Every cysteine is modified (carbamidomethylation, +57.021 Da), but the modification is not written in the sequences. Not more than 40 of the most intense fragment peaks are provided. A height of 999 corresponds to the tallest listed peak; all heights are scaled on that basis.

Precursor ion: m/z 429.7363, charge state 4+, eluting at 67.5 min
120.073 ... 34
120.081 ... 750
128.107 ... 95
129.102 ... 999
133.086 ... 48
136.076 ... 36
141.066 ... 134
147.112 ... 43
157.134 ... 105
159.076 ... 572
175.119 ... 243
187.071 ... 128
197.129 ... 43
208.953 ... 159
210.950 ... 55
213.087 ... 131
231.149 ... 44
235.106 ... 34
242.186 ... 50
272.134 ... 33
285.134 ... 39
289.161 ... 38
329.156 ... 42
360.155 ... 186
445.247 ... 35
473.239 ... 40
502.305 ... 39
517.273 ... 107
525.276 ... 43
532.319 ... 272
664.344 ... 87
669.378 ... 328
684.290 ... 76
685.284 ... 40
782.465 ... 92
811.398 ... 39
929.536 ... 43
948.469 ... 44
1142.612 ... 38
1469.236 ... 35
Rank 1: DAIKFPDFIHTQKR 0.90
Molecular formula: C79H122N22O21 | Error: +0.4 ppm | Explained intensity: 53% | Backbone bonds with an ion: 6 of 13 | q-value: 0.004 | Protein match: Catalase (katA, P77872) | Taxon: Helicobacter pylori | Precursor neutral mass: 1714.916 Da
Labelled peaks: 175.12 y_1, 532.32 y_4, 669.38 y_5, 782.47 y_6, 929.54 y_7, 187.07 b_2, 159.08 a_2, 213.09 int(PD), 242.19 int(IK), 360.16 int(FPD), 473.24 int(PDFI), 120.08 F immonium

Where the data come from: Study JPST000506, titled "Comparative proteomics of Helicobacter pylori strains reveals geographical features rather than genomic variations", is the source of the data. Recorded for this sample: organism: Helicobacter pylori. The protease used was trypsin.